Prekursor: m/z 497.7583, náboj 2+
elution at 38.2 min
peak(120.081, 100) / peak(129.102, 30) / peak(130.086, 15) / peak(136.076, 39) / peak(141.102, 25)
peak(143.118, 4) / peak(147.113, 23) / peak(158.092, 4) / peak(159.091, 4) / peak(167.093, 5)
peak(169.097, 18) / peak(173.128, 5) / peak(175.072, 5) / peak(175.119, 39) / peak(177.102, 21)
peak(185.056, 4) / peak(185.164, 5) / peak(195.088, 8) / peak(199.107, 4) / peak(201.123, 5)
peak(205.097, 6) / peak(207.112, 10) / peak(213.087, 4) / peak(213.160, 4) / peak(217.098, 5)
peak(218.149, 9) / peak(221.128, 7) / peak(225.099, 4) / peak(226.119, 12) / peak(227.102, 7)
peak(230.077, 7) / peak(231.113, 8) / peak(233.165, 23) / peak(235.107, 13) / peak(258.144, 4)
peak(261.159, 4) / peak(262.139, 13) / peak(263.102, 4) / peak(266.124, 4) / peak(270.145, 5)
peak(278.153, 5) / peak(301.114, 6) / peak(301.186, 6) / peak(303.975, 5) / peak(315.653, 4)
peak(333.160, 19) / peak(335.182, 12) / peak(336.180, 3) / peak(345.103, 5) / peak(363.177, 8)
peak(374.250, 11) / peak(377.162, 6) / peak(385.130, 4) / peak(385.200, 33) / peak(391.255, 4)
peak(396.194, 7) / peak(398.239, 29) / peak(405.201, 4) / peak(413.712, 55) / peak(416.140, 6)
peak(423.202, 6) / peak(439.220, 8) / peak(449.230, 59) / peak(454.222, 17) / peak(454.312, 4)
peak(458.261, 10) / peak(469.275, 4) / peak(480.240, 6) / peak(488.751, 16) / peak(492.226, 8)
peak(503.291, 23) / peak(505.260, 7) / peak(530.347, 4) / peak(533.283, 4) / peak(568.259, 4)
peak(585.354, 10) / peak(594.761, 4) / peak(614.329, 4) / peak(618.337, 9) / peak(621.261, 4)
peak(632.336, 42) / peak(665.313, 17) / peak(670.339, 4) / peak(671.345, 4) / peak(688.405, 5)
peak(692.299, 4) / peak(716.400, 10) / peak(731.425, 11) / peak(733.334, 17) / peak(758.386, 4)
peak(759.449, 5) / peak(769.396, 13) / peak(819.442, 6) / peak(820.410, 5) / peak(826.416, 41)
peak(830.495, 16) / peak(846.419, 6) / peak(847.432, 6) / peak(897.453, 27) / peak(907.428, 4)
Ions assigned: {"y1": 175.119, "y3": 374.250, "y4": 503.291, "y5": 632.336, "y6": 769.396, "y6^2": 385.200, "y7": 826.416, "y7^2": 413.712, "y8": 897.453, "y8^2": 449.230, "b2": 169.097, "b3": 226.119, "b4": 363.177, "b6": 621.261, "b7": 692.299, "y1-NH3": 158.092, "y5-H2O": 614.329, "y7-NH3^2": 405.201, "a2": 141.102, "a4": 335.182, "p-H2O^2": 488.751, "AGH internal": 266.124}
Ranking: {"PAGHEEAKR": "secure, 99%"}
Elemental formula: C41H67N15O14
Calculated mass: 993.4992 Da
Specificity: one end was not made by the enzyme
Residues whose order the peaks leave open: none

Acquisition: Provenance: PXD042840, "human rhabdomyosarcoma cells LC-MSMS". Sample source (organism): Homo sapiens. Conditions of this sample: run type: blank. The digest was prepared with trypsin. The measurements used Q Exactive HF as the mass spectrometer and HCD for fragmentation.